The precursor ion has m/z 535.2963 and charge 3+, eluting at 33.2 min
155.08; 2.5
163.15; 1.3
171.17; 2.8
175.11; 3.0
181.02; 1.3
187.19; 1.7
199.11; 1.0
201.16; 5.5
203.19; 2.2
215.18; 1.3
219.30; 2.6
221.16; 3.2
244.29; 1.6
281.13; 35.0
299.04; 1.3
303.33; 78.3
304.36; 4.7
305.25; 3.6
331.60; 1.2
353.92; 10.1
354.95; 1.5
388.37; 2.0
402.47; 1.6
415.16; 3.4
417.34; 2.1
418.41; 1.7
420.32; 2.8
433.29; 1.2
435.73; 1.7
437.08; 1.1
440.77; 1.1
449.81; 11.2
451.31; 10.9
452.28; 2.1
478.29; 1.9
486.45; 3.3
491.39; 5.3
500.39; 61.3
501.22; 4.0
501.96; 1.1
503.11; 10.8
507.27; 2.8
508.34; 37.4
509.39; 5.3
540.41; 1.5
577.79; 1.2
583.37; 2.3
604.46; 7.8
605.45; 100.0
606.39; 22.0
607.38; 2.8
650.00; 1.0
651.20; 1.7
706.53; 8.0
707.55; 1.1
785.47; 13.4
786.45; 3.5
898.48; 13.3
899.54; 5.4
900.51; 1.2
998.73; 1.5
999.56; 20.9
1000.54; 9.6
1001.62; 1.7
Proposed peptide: (itraq8)-DYSDITPGK(itraq8)
P(correct): 99%
Next best: -
Mods: an iTRAQ 8-plex tag on the N-terminus and an iTRAQ 8-plex tag on K9
Formula: C57[13C]14H114N16[15N]2O23
Monoisotopic mass: 1602.8715 Da
Source protein: Transcription initiation factor IIE subunit beta (Gtf2e2, D3ZCP9)
Location: 292-300
Observed mass: 1602.867 Da
Order taken from the database: S3-D4
What each peak is:
155.08; 2.5 "unassigned"
163.15; 1.3 "unassigned"
171.17; 2.8 "unassigned"
175.11; 3.0 "unassigned"
181.02; 1.3 "unassigned"
187.19; 1.7 "unassigned"
199.11; 1.0 "unassigned"
201.16; 5.5 "unassigned"
203.19; 2.2 "unassigned"
215.18; 1.3 "unassigned"
219.30; 2.6 "unassigned"
221.16; 3.2 "unassigned"
244.29; 1.6 "unassigned"
281.13; 35.0 "unassigned"
299.04; 1.3 "unassigned"
303.33; 78.3 "y(3)++"
304.36; 4.7 "unassigned"
305.25; 3.6 "unassigned"
331.60; 1.2 "unassigned"
353.92; 10.1 "y(4)++"
354.95; 1.5 "unassigned"
388.37; 2.0 "unassigned"
402.47; 1.6 "unassigned"
415.16; 3.4 "unassigned"
417.34; 2.1 "unassigned"
418.41; 1.7 "unassigned"
420.32; 2.8 "b(1)"
433.29; 1.2 "unassigned"
435.73; 1.7 "unassigned"
437.08; 1.1 "unassigned"
440.77; 1.1 "unassigned"
449.81; 11.2 "b(5)++"
451.31; 10.9 "y(1)"
452.28; 2.1 "y(1) 13C"
478.29; 1.9 "unassigned"
486.45; 3.3 "unassigned"
491.39; 5.3 "unassigned"
500.39; 61.3 "b(6)++"
501.22; 4.0 "unassigned"
501.96; 1.1 "unassigned"
503.11; 10.8 "y(7)-NH3++"
507.27; 2.8 "unassigned"
508.34; 37.4 "y(2)"
509.39; 5.3 "y(2) 13C"
540.41; 1.5 "unassigned"
577.79; 1.2 "unassigned"
583.37; 2.3 "b(2)"
604.46; 7.8 "unassigned"
605.45; 100.0 "y(3)"
606.39; 22.0 "y(3) 13C"
607.38; 2.8 "unassigned"
650.00; 1.0 "unassigned"
651.20; 1.7 "unassigned"
706.53; 8.0 "y(4)"
707.55; 1.1 "y(4) 13C"
785.47; 13.4 "b(4)"
786.45; 3.5 "b(4) 13C"
898.48; 13.3 "b(5)"
899.54; 5.4 "b(5) 13C"
900.51; 1.2 "unassigned"
998.73; 1.5 "unassigned"
999.56; 20.9 "b(6)"
1000.54; 9.6 "b(6) 13C"
1001.62; 1.7 "unassigned"

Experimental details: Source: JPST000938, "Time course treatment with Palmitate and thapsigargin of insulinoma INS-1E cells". The sample derives from Rattus rattus. Sample details: material: INS-1E insulinoma cells; strain: INS-1E. Cleaved with trypsin. Acquisition: CID on LTQ Orbitrap Velos. Low-resolution MS/MS; allow 0.5 m/z on fragment masses.